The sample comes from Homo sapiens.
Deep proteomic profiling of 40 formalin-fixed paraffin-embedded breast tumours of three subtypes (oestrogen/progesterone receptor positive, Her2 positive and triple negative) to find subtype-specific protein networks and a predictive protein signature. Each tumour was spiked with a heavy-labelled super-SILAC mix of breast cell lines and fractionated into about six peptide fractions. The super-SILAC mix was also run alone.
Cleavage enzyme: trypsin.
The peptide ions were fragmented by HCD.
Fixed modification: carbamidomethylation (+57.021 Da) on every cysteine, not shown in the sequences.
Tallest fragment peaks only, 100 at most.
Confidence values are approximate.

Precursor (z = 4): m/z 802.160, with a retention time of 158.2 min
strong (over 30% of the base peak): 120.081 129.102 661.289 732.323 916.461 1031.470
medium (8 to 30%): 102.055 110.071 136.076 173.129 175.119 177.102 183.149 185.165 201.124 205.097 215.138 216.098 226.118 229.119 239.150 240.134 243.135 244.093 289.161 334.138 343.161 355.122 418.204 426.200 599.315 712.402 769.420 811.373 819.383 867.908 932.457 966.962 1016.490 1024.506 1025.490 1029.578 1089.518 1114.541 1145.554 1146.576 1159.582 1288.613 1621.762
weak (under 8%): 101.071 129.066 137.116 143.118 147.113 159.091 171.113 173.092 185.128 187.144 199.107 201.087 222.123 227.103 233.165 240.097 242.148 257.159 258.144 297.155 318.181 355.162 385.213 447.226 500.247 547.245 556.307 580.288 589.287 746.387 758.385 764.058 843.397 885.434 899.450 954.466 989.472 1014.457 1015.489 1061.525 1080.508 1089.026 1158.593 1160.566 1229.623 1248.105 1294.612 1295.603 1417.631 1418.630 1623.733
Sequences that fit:
#1 KQQDVLGFLEANKIGFEEKDIAANEENR [0.99]
Modified residues: none | Elemental formula: C139H221N39O48 | Monoisotopic mass: 3204.6051 Da | Share of listed intensity explained: 63% | Source protein: Adapter SH3BGRL (SH3BGRL, O75368) | Position in protein: 19-46 | Protein's organism: Homo sapiens | Measured neutral mass: 3204.611 Da | Residues the ladder does not order: K1-Q2, A11-K13, G15-F16, I21-A22
Fragment matches:
y1 +R 175.119
y2 +N 289.161
y3 +E 418.204
y4 +E 547.245
y5 +N 661.289
y6 +A 732.323
y8 +IA 916.461
y9 +D 1031.470
y10 +K 1159.582
y10(2+) 580.288
y11 +E 1288.613
y12 +E 1417.631
y14 +GF 1621.762
y14(2+) 811.373
y15(2+) +I 867.908
y18(2+) +ANK 1024.506
y19(2+) +E 1089.026
y20(2+) +L 1145.554
b2 +KQ 257.159
b3 +Q 385.213
b4 +D 500.247
b5 +V 599.315
b6 +L 712.402
b7 +G 769.420
b9 +FL 1029.578
b10 +E 1158.593
b20(3+) 764.058
y9-NH3 1014.457
y18-H2O(2+) 1015.489
y19-NH3(2+) 1080.508
b2-H2O 239.150
b2-NH3 240.134
b2-H2O(2+) 120.081
b8-NH3 899.450
int LG-CO 143.118
int LG 171.113
int EA-CO 173.092
int GF-CO 177.102
int IA 185.128
int EA 201.087
int DI-CO 201.124
int GF 205.097
int LE-CO 215.138
int QD-CO 216.098
int DI 229.119
int LE 243.135
int QD 244.093
int EK 258.144
int LGF 318.181
int GFE 334.138
int QDV 343.161
int GFLE 447.226
imm. Q 101.071
imm. E 102.055
y12 isotope 1418.630